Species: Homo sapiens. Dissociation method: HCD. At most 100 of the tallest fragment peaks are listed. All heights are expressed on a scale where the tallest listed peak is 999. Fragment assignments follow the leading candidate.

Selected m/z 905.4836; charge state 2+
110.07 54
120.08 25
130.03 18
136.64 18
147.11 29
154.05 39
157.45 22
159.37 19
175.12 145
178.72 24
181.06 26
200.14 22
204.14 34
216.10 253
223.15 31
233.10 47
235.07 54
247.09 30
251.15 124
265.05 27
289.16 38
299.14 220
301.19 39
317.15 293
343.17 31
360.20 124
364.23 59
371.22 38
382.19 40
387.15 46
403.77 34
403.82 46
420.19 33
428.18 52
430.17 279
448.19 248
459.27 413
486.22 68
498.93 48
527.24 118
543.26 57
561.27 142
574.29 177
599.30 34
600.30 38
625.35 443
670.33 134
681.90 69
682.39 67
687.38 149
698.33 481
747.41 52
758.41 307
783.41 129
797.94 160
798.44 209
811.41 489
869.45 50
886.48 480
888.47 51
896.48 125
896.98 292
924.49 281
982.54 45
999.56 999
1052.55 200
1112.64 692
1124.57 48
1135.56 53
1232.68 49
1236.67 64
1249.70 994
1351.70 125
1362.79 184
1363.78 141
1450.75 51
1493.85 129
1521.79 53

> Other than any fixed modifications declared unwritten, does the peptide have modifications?
Negative.

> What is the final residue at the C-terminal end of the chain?
R = arginine.

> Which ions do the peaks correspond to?
110.07	imm(H)
175.12	y(1)
216.10	b(2)
223.15	internal-IH-CO
233.10	internal-TM
251.15	internal-IH
289.16	y(2)
299.14	b(3)-H2O
317.15	b(3)
343.17	y(3)-NH3
360.20	y(3)
364.23	internal-IHL
382.19	internal-MIH
420.19	a(4)
430.17	b(4)-H2O
448.19	b(4)
459.27	y(4)
543.26	b(5)-H2O
561.27	b(5)
574.29	y(5)
625.35	y(11)++
670.33	a(6)
681.90	y(12)++
687.38	y(6)
698.33	b(6)
747.41	y(13)++
758.41	y(7)
783.41	a(7)
797.94	y(14)++
798.44	y(14)++ M+1
811.41	b(7)
869.45	y(8)-NH3
886.48	y(8)
896.48	precursor-H2O++
896.98	precursor-NH3++
924.49	b(8)
982.54	y(9)-NH3
999.56	y(9)
1052.55	b(9)
1112.64	y(10)
1232.68	y(11)-NH3
1236.67	b(11)
1249.70	y(11)
1351.70	b(12)
1362.79	y(12)
1450.75	b(13)
1521.79	b(14)

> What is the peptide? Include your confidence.
SQTMIHLLQALDVANR (99%)

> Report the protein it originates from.
Small ribosomal subunit protein mS39 (PTCD3, Q96EY7), residues 490 to 505.

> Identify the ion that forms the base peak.
m/z 999.56 is labelled y(9), which refers to the last 9 residues (LQALDVANR), charge 1+.